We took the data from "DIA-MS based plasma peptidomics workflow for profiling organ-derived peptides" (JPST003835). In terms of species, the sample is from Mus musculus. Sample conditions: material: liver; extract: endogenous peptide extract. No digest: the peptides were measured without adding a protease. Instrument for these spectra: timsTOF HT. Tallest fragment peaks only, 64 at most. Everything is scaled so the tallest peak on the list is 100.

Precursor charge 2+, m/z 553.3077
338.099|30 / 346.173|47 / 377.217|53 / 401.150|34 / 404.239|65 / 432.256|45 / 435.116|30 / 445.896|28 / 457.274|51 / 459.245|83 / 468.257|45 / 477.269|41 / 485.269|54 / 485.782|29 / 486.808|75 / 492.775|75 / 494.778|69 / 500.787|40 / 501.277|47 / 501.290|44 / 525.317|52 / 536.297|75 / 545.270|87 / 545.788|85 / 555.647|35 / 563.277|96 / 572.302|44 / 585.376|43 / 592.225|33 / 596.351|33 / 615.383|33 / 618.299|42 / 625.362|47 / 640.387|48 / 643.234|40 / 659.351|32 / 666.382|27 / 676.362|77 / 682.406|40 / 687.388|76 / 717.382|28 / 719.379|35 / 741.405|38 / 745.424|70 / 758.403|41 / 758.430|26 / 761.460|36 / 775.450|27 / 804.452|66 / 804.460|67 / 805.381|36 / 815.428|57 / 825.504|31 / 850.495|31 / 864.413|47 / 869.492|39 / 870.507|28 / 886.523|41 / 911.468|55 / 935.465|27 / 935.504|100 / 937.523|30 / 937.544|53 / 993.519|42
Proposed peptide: VAMKISQKNS, 99%
Modifications: none; Mass error: +4.3 ppm; Cleavages seen: 7 of 9; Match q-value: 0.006; Protein: Aldehyde dehydrogenase 1A1 (Aldh1a1, P24549); Protein positions: 492-501; Observed mass: 1104.601 Da
Peak annotations: {"459.245": "y8-H2O^2+", "468.257": "y8^2+", "494.778": "y9-H2O^2+", "500.787": "b9^2+", "501.290": "b9^2+ isotope", "525.317": "b5-H2O", "545.270": "y5-H2O", "563.277": "y5", "659.351": "y6-NH3", "676.362": "y6", "741.405": "b7-NH3", "758.430": "b7", "804.460": "y7", "869.492": "b8-NH3", "886.523": "b8", "935.504": "y8"}